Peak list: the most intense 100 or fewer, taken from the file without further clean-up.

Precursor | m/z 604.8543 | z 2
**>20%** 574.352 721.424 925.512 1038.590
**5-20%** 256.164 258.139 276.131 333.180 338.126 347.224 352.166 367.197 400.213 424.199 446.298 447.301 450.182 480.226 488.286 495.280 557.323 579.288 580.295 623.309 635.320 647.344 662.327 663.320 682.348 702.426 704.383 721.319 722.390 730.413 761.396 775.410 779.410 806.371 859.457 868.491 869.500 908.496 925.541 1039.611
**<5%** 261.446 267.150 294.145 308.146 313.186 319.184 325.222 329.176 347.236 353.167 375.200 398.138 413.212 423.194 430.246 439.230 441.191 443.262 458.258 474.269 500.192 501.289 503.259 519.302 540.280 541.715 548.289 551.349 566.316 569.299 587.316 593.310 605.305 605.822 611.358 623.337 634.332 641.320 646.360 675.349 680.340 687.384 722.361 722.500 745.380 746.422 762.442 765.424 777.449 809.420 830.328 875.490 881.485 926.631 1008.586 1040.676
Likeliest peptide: GIIGFFQVTVK
Match probability: 50%
Other contenders: GILGFFQVTVK, 50%
The sequence fits with Ile and with Leu.
Measured neutral mass: 1207.694 Da
Matched peaks (best match):
347.224 y3
446.298 y4
574.352 y5
721.424 y6
868.491 y7
925.512 y8
1038.590 y9
488.286 b5
557.323 y5-NH3
704.383 y6-NH3
908.496 y8-NH3
352.166 internal GFF
375.200 internal FQV
480.226 internal GFFQ
353.167 internal GFF isotope

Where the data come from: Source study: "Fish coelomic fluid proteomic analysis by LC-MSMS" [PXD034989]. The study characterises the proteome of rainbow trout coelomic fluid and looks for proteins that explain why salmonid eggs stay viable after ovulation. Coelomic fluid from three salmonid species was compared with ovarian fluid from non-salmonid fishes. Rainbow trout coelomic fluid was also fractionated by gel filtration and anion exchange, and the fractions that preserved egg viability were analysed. The digest was prepared with trypsin. Run on timsTOF Pro.